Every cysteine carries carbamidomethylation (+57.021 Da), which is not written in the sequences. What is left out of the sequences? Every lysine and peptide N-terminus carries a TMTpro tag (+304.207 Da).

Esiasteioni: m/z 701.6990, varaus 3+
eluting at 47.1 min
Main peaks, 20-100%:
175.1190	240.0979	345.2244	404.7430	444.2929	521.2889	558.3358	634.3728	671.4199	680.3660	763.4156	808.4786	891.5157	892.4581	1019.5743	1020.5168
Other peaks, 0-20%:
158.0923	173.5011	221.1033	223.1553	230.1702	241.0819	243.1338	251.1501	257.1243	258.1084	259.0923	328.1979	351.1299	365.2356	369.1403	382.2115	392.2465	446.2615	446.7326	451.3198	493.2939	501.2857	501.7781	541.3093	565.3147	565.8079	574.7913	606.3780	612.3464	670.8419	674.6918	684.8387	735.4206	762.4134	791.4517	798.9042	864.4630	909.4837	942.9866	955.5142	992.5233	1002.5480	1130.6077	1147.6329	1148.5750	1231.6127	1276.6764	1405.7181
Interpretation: SELEEQQM[Oxidation]HLNVGLR - 99%
Theoretical neutral mass: 2102.0751 Da
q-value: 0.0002
What each peak is: 763.4156: b4, 671.4199: y6, 808.4786: y7, 521.2889: b2, 634.3728: b3, 558.3358: y5, 891.5157: y8-64, 892.4581: b5, 175.1190: y1, 345.2244: y3, 1019.5743: y9-64, 404.7430: y7^2, 680.3660: precursor-64^3, 444.2929: y4, 240.0979: int(EQ-18), 1020.5168: b6, 392.2465: b1, 258.1084: int(EQ), 1147.6329: y10-64, 241.0819: int(EE-18), 735.4206: a4, 158.0923: y1-17, 541.3093: y5-17, 251.1501: int(HL), 259.0923: int(EE), 606.3780: a3, 955.5142: y8, 1148.5750: b7, 1276.6764: y11-64, 328.1979: y3-17, 864.4630: a5, 670.8419: y11^2, 243.1338: int(EL), 257.1243: int(QQ), 493.2939: a2, 223.1553: int(HL-28), 1405.7181: y12-64, 1231.6127: b8-64, 791.4517: y7-17, 992.5233: a6

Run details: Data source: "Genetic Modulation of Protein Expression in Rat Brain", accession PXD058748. The sample is from Rattus norvegicus. The sample: material: whole brain. Enzyme: trypsin. The spectra come from Orbitrap Fusion, and fragmentation was by HCD.